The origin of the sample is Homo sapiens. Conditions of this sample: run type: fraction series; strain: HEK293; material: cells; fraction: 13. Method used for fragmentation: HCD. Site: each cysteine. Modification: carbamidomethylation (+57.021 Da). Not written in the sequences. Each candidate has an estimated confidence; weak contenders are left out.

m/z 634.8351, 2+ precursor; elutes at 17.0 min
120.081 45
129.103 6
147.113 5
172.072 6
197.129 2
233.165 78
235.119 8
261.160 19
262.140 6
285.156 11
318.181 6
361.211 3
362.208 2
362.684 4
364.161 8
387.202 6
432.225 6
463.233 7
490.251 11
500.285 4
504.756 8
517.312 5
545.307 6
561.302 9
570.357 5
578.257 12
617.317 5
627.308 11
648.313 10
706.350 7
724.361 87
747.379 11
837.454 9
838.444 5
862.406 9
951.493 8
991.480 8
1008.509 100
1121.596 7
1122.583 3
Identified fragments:
147.11  y1 +K
262.14  y2 +D
361.21  y3 +V
490.25  y4 +E
627.31  y5 +H
724.36  y6 +P
362.68  y6++
837.45  y7 +L
951.49  y8 +N
1008.51  y9 +G
504.76  y9++
1121.60  y10 +I
561.30  y10++
261.16  b2 +FI
318.18  b3 +G
432.23  b4 +N
545.31  b5 +L
129.10  y1-H2O
706.35  y6-H2O
991.48  y9-NH3
233.17  a2
517.31  a5
172.07  int(GN)
235.12  int(PH)
285.16  int(IGN)
364.16  int(PHE)
463.23  int(PHEV)
578.26  int(PHEVD)
120.08  immonium F
Assignment: FIGNLPHEVDK
Assignment confidence: 99%
Chemical formula: C58H89N15O17; Precursor error: -0.3 ppm; Share of listed intensity explained: 89%; Protein match: Ras GTPase-activating protein-binding protein 1 (G3BP1, Q13283); Location: 343-353